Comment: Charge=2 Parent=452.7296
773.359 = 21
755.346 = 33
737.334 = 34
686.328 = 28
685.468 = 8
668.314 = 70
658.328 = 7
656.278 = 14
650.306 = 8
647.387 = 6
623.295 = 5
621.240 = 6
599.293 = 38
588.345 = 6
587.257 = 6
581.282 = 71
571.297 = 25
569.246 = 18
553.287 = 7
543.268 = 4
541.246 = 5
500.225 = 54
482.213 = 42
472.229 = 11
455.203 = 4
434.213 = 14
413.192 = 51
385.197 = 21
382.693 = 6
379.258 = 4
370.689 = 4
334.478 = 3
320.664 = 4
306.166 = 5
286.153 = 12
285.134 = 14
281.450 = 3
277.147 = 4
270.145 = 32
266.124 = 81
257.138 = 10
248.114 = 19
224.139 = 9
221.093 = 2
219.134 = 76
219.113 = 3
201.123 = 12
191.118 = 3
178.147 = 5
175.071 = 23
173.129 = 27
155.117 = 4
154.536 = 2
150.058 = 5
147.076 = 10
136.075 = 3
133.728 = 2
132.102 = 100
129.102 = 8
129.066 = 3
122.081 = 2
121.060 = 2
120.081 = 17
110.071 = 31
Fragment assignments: y1 at 132.102 | y2 at 219.134 | y3 at 306.166 | b2 at 129.066 | b3 at 266.124 | b4 at 413.192 | b5 at 500.225 | b6 at 599.293 | b7 at 686.328 | b8 at 773.359 | y2-H2O at 201.123 | b3-H2O at 248.114 | b5-H2O at 482.213 | b6-H2O at 581.282 | b7-H2O at 668.314 | b8-H2O at 755.346 | a4 at 385.197 | a5 at 472.229 | a6 at 571.297 | a7 at 658.328 | int(SS-CO) at 147.076 | int(SS) at 175.071 | int(HF-CO) at 257.138 | int(HF) at 285.134 | H immonium at 110.071 | F immonium at 120.081
Leading candidate: GAHFSVSSL, probability 0.99
PTMs: none
Formula: C40H61N11O13
Error: -0.4 ppm
Matched intensity: 75%
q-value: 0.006
Protein: X-ray repair cross-complementing protein 5 (XRCC5, P13010)
Position in protein: 573-581
Species: Homo sapiens
Observed mass: 903.445 Da
Residues the ladder does not order: G1-A2

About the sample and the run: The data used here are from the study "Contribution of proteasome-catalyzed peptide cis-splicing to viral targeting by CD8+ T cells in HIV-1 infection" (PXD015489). The biological source of the sample is Homo sapiens. Conditions of this sample: strain: CD4.221 HLA-C*03:03 transfectant; material: B cell line cells; treatment: HIV-1 NL4-3 infection; extract: HLA class I-bound peptides (W6/32 immunoprecipitation). No protease step here; the peptides were measured undigested. The experiment used Orbitrap Fusion Lumos as its mass spectrometer.